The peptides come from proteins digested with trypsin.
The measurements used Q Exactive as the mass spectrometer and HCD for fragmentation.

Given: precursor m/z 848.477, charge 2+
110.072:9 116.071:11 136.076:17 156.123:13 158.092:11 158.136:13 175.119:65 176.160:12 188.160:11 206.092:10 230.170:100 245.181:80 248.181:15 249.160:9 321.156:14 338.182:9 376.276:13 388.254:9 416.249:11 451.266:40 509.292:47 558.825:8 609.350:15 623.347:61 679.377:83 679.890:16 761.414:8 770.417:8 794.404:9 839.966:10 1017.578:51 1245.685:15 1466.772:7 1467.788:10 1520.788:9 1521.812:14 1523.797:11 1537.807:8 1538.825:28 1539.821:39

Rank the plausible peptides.
(+229.16)-WK(+229.16)EDVELYR, 0.99

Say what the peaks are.
cleaved tag (230.17), y5 (679.38), y1 (175.12), b6++ (623.35), b4 (1017.58), b4++ (509.29), y3 (451.27), imm. Y (136.08), b7++ (679.89), b6 (1245.69), y2-NH3 (321.16), y1-NH3 (158.09), b1 (416.25), parent-NH3++ (839.97), y6 (794.40), a1 (388.25), y2 (338.18), b5++ (558.83), b8++ (761.41)